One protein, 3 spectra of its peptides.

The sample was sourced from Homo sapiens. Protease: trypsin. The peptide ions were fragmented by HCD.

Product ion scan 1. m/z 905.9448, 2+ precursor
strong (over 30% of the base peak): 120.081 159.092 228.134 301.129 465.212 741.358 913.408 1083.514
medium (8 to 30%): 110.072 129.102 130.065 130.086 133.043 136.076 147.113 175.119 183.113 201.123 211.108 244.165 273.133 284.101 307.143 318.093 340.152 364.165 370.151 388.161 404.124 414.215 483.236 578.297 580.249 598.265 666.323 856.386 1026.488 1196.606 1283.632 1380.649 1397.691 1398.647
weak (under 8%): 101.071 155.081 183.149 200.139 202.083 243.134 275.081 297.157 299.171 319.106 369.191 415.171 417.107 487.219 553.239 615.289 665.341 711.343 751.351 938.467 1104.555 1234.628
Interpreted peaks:
y1 147.113
y2 307.143
y3 364.165
y4 465.212
y5 578.297
y6 741.358
y7 856.386
y8 913.408
y9 1026.488
y10 1083.514
y11 1196.606
y12 1283.632
b2 228.134
b3 414.215
b5 615.289
y1-H2O 129.102
y1-NH3 130.086
y13-NH3 1380.649
b2-NH3 211.108
b5-NH3 598.265
b6-NH3 711.343
b9-NH3 938.467
a2 200.139
internal-SL-H2O 183.113
internal-SL 201.123
internal-NS 202.083
internal-NW-CO 273.133
internal-NW 301.129
internal-TGC(cam) 319.106
internal-WNS-H2O 370.151
internal-WNS 388.161
internal-NWN 415.171
imm. C(cam) 133.043
imm. Y 136.076
imm. W 159.092
Best hit: LNWNSLGIGDYITGC(cam)K (prob. 0.99)

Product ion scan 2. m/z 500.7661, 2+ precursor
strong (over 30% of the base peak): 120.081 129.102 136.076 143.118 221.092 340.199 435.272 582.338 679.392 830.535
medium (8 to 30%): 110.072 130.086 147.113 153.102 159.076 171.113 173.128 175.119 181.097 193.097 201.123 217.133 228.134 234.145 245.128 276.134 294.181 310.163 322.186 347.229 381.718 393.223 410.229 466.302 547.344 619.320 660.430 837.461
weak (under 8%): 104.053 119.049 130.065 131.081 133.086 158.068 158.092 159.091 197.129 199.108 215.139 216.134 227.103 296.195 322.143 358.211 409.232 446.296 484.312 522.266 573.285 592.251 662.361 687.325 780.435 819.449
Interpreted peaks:
y1 175.119
y2 322.186
y3 435.272
y4 582.338
y5 679.392
y5^2 340.199
y6 780.435
y7 837.461
b2 221.092
b3 322.143
y1-NH3 158.092
y5-NH3 662.361
y6-H2O^2 381.718
y7-H2O 819.449
y7-H2O^2 410.229
a2 193.097
internal-GT-CO 131.081
internal-GT 159.076
internal-TP-CO 171.113
internal-TP-H2O 181.097
internal-TP 199.108
internal-PF-CO 217.133
internal-PF 245.128
internal-PFL 358.211
imm. F 120.081
imm. Y 136.076
Best hit: YGTPFLFR (prob. 0.99)

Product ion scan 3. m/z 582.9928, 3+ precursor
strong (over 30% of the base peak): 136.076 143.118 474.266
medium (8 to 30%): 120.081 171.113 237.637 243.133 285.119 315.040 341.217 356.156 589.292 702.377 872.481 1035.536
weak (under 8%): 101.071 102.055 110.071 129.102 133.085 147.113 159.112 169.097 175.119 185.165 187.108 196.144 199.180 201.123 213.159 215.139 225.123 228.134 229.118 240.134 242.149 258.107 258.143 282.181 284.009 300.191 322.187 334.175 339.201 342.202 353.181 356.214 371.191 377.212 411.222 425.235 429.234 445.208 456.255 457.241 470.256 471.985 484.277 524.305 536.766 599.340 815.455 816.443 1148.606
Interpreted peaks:
y1 175.119
y3 377.212
y4 474.266
y4^2 237.637
y5 589.292
y6 702.377
y7 815.455
y8 872.481
y9 1035.536
b2 171.113
b3 258.143
b6 599.340
y4-H2O 456.255
y4-NH3 457.241
b3-H2O 240.134
b4-H2O 339.201
a2 143.118
internal-VS-CO 159.112
internal-VS-H2O 169.097
internal-VI-CO 185.165
internal-VS 187.108
internal-LD-CO 201.123
internal-VI 213.159
internal-IE-CO 215.139
internal-IE-H2O 225.123
internal-LD 229.118
internal-IE 243.133
internal-SVI-H2O 282.181
internal-SVI 300.191
internal-LYG 334.175
internal-VIE 342.202
internal-IEL 356.214
internal-SVIE 429.234
imm. E 102.055
imm. Y 136.076
Best hit: AVSVIELYGILDPTTR (prob. 0.99)

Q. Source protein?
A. Dynein axonemal heavy chain 10 (DNAH10, Q8IVF4).